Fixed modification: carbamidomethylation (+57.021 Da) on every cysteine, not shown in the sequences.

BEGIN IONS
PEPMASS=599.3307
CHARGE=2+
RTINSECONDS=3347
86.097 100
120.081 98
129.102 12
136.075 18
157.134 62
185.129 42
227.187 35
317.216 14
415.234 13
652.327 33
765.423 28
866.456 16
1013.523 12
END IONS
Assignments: 317.216 is y3; 652.327 is y6; 866.456 is y8; 1013.523 is y9; 185.129 is b2; 129.102 is y1-H2O; 415.234 is b4-H2O; 157.134 is a2; 86.097 is Imm-L/I; 120.081 is Imm-F; 136.075 is Imm-Y
Sequence: ALFTLGYDLGK - very high, 99%
Modified residues: none
Calculated mass: 1196.6441 Da
Mass error: +2.3 ppm
Share of listed intensity explained: 87%
Bonds covered: 4 of 10
Species: Caulobacter vibrioides
Neutral mass: 1196.647 Da

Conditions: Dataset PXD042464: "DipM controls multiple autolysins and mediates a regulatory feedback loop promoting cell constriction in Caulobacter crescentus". The origin of the sample is Caulobacter vibrioides. Conditions of this sample: strain: NA1000 derivative; material: cells; extract: anti-FLAG co-immunoprecipitation after formaldehyde crosslinking. Proteins were digested with trypsin. These are HCD spectra acquired on Q Exactive Plus.